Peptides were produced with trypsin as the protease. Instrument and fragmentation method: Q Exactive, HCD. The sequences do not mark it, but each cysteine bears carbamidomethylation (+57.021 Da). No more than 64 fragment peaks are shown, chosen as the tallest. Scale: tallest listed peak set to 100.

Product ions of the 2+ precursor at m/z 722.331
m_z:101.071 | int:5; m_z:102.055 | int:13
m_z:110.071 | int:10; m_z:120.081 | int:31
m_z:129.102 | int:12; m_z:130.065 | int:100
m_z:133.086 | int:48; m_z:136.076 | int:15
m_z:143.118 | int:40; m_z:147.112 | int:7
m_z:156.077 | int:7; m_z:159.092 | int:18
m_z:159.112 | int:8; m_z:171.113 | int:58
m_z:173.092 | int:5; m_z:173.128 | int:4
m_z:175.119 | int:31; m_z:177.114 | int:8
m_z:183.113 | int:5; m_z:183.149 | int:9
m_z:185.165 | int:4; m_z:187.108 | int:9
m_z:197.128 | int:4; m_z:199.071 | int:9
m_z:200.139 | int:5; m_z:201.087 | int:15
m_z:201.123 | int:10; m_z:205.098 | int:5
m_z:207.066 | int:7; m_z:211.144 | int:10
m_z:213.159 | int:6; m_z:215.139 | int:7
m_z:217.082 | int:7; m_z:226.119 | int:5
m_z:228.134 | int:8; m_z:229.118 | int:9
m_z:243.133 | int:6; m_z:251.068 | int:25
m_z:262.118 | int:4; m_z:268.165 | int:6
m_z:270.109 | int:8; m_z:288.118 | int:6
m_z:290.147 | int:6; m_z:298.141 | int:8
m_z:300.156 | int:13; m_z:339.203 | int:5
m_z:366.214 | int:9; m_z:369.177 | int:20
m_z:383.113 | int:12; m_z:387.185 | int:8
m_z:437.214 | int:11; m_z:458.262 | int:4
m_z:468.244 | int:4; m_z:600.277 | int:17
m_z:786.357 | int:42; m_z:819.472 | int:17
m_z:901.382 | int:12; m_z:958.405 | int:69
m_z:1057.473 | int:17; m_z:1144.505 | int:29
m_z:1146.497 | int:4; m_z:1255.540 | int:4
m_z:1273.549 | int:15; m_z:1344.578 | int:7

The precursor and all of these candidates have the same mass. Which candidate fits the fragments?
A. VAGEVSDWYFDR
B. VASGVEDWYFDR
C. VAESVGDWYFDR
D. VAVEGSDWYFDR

C: VAESVGDWYFDR. The matched b and y ions number 10 for A, 9 for B, 14 for C and 9 for D.

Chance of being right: 99%
Identified fragments: y7 at 958.405; b2 at 171.113; y5 at 786.357; a2 at 143.118; immonium F at 120.081; y1 at 175.119; y9 at 1144.505; b4-H2O at 369.177; immonium W at 159.092; y4 at 600.277; y8 at 1057.473; y10 at 1273.549; immonium Y at 136.076; internal-AE at 201.087; immonium E at 102.055; b3 at 300.156; y6 at 901.382; y3 at 437.214; internal-ES-H2O at 199.071; internal-SV at 187.108; internal-AES-H2O at 270.109; internal-SV-CO at 159.112; b4 at 387.185; y11 at 1344.578; internal-ES at 217.082; internal-AES at 288.118; y2 at 290.147; internal-AE-CO at 173.092; y10-H2O at 1255.540; b5-H2O at 468.244